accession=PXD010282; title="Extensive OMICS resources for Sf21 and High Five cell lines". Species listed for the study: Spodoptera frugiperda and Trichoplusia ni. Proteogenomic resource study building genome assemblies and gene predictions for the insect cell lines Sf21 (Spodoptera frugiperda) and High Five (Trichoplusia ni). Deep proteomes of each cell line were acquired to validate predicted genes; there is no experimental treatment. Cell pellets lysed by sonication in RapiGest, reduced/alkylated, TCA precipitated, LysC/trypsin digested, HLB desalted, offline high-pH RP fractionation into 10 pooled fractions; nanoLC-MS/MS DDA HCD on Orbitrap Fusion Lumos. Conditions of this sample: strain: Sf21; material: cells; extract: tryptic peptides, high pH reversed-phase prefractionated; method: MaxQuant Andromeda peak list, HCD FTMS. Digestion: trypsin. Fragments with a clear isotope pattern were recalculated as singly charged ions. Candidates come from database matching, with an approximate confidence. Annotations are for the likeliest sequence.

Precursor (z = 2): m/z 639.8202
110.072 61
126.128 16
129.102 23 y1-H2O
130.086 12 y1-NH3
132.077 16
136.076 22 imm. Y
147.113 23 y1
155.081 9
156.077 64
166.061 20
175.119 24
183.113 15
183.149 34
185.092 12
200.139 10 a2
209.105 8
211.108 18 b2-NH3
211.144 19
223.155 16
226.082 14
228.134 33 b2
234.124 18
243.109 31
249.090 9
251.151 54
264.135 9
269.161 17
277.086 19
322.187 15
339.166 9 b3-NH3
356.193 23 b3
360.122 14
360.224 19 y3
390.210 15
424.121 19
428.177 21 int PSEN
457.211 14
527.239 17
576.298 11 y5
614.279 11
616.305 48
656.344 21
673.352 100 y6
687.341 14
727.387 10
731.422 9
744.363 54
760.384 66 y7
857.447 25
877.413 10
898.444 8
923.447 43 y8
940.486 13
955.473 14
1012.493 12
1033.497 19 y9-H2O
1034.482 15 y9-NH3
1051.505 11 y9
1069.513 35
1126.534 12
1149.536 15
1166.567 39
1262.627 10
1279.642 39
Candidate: INQYSPSENVK (99%)
Modified residues: none
Molecular formula: C55H87N15O20
Calculated mass: 1277.6252 Da
Precursor error: +0.5 ppm
Bond coverage: 7 of 10
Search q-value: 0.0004